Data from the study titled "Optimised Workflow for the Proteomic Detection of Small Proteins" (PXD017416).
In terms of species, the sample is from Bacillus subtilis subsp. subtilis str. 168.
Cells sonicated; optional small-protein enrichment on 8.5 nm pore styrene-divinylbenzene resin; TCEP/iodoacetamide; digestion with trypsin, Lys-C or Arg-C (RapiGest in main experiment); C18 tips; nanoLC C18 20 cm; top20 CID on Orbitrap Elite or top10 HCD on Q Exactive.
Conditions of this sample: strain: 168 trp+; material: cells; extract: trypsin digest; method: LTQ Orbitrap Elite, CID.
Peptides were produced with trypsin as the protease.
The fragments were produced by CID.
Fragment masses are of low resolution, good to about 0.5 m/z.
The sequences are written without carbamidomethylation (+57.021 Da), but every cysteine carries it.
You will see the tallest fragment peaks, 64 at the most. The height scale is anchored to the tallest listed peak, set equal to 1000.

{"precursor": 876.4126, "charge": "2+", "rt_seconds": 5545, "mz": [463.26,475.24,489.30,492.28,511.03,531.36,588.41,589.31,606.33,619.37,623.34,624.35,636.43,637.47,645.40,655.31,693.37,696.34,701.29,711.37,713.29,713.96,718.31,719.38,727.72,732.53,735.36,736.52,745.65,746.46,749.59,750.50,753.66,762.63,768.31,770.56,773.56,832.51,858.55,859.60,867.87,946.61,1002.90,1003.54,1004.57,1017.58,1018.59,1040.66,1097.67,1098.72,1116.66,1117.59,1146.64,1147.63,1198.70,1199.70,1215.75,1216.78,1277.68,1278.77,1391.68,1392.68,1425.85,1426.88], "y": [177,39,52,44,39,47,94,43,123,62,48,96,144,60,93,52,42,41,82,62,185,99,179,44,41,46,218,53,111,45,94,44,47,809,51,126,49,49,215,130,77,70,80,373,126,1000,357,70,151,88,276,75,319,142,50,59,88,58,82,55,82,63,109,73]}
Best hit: FNVNMEPFQNENIR
Reliability: confident, 99%
PTMs: none; Chemical formula: C76H114N22O24S; Theoretical neutral mass: 1750.8097 Da; Explained intensity: 39%; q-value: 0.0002; Source protein: Dipeptide-binding protein DppE (dppE, P26906); Location: 303-316; Neutral mass: 1750.811 Da; Stretches of unproven order: F1-V3, E11-R14
Peaks accounted for: 475.24 b4, 531.36 y4, 588.41 b5-H2O, 606.33 b5, 645.40 y5, 696.34 y11^2, 718.31 b6-NH3, 719.38 b6-NH3 iso1, 735.36 b6, 736.52 b6 iso1, 773.56 y6, 832.51 b7, 1017.58 y8, 1018.59 y8 iso1, 1146.64 y9, 1147.63 y9 iso1, 1277.68 y10, 1278.77 y10 iso1, 1391.68 y11, 1392.68 y11 iso1